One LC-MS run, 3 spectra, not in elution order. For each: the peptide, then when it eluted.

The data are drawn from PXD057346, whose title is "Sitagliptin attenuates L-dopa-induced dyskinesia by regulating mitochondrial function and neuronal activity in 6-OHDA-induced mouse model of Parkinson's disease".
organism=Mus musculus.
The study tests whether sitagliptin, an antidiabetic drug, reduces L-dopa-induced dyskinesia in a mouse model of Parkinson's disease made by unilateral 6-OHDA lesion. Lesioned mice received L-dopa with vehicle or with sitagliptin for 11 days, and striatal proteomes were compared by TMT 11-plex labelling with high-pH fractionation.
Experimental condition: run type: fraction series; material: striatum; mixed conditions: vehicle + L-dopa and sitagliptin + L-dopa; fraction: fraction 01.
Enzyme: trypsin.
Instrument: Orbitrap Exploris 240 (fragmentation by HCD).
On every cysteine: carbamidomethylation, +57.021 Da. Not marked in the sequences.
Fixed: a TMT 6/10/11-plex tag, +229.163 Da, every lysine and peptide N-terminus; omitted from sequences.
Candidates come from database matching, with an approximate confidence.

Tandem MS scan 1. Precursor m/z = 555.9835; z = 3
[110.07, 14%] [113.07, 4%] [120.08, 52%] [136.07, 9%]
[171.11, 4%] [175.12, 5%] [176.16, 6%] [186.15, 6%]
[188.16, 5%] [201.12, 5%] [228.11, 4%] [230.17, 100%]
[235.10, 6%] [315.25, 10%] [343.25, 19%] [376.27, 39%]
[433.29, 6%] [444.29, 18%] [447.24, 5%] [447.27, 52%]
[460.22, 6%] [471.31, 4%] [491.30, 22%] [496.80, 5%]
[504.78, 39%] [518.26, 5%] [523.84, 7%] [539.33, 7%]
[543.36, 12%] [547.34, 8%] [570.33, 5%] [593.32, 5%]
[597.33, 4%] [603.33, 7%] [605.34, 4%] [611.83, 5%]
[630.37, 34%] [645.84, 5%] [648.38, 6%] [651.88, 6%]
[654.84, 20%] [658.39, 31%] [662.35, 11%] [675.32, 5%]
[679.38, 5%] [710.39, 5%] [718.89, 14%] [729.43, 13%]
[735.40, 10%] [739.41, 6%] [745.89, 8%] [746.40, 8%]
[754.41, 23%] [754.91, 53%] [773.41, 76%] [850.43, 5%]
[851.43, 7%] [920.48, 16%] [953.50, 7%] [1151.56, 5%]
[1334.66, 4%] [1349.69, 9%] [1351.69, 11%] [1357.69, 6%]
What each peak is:
m/z 230.17: intact tag
m/z 773.41: b(5)
m/z 120.08: Imm-F
m/z 447.27: y(5)++
m/z 376.27: y(1)
m/z 504.78: y(6)++
m/z 630.37: y(3)-NH3
m/z 658.39: b(4)
m/z 491.30: y(2)
m/z 343.25: b(1)
m/z 444.29: b(2)
m/z 920.48: b(6)
m/z 729.43: y(4)-NH3
m/z 543.36: b(3)
m/z 662.35: y(9)++
m/z 315.25: a(1)
m/z 201.12: internal-TV
m/z 645.84: b(9)++
m/z 518.26: internal-DFVR
m/z 611.83: y(8)++
Potential peptides:
1. LTVN(deam)DFVRDK 99%
tR = 67.9 min

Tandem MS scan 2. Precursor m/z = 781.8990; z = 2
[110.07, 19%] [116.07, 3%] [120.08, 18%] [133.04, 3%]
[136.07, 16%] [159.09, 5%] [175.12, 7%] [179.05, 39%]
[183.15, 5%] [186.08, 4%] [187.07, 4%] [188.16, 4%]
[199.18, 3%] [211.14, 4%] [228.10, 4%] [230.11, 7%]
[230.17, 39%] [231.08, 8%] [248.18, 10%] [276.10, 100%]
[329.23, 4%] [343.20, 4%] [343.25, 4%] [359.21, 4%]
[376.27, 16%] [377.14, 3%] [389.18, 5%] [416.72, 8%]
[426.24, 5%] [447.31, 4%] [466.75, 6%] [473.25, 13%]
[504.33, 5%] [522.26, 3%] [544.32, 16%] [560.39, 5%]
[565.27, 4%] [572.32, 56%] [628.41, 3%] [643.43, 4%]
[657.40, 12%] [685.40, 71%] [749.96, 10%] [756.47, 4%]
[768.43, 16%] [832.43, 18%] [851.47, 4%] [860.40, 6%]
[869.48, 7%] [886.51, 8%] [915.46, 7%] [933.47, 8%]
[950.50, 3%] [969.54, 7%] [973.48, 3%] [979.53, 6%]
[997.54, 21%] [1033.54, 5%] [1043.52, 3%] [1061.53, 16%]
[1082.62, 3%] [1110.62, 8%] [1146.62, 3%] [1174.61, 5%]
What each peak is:
m/z 276.10: y(2)
m/z 685.40: b(4)
m/z 572.32: b(3)
m/z 179.05: y(1)
m/z 230.17: intact tag
m/z 997.54: b(7)-CH4SO
m/z 832.43: b(5)
m/z 768.43: b(5)-CH4SO
m/z 1061.53: b(7)
m/z 544.32: a(3)
m/z 473.25: b(2)
m/z 657.40: a(4)
m/z 1110.62: b(8)-CH4SO
m/z 933.47: b(6)
m/z 869.48: b(6)-CH4SO
m/z 230.11: internal-TQ
m/z 915.46: b(6)-H2O
m/z 1033.54: a(7)
m/z 183.15: internal-LP-CO
m/z 1174.61: b(8)
m/z 389.18: y(3)
m/z 359.21: b(1)
m/z 211.14: internal-LP
m/z 1146.62: a(8)
m/z 377.14: internal-M(ox)TQ
m/z 133.04: Imm-C(cam)
m/z 1043.52: b(7)-H2O
Potential peptides:
1. ENVIM(ox)TQILPC 99%
tR = 88.4 min

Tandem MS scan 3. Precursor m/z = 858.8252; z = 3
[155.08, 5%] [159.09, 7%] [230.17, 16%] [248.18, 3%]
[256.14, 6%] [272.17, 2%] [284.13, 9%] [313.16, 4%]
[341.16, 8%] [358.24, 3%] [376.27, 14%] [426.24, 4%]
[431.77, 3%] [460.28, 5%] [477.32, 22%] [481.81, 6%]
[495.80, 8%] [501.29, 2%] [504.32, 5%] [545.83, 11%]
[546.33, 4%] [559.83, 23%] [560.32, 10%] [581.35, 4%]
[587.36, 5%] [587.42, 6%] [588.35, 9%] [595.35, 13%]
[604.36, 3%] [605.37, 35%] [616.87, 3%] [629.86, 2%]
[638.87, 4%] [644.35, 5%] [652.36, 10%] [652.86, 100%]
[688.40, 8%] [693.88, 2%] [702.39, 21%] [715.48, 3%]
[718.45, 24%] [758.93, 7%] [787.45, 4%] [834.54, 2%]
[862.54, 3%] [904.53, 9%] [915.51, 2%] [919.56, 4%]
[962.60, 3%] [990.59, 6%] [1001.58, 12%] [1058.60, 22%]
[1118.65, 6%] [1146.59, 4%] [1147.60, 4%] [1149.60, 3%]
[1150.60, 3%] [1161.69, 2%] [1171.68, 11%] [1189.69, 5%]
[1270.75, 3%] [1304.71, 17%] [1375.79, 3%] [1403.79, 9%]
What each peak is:
m/z 652.86: b(8)++
m/z 605.37: y(3)
m/z 718.45: y(4)
m/z 559.83: b(6)++
m/z 1058.60: y(7)
m/z 477.32: y(2)
m/z 702.39: b(9)++
m/z 1304.71: b(8)
m/z 230.17: intact tag
m/z 376.27: y(1)
m/z 595.35: b(7)++
m/z 1001.58: y(6)
m/z 1171.68: y(8)
m/z 1403.79: b(9)
m/z 284.13: internal-PW
m/z 904.53: y(5)
m/z 588.35: y(3)-NH3
m/z 495.80: b(5)++
m/z 341.16: internal-GPW
m/z 159.09: Imm-W
m/z 758.93: b(10)++
m/z 256.14: internal-PW-CO
m/z 587.42: b(1)
m/z 1118.65: b(6)
m/z 990.59: b(5)
m/z 460.28: b(4)++
m/z 644.35: b(8)-NH3++
m/z 587.36: y(3)-H2O
m/z 155.08: internal-GP
m/z 1189.69: b(7)
m/z 919.56: b(4)
m/z 787.45: b(11)++
m/z 862.54: b(3)
m/z 1270.75: y(9)
m/z 431.77: b(3)++
m/z 715.48: b(2)
m/z 1375.79: a(9)
m/z 962.60: a(5)
m/z 358.24: b(2)++
m/z 693.88: b(9)-NH3++
m/z 501.29: y(6)++
m/z 834.54: a(3)
m/z 1161.69: a(7)
Potential peptides:
1. KQFGAQAN(deam)VIGPWIQTK 99%
tR = 78.9 min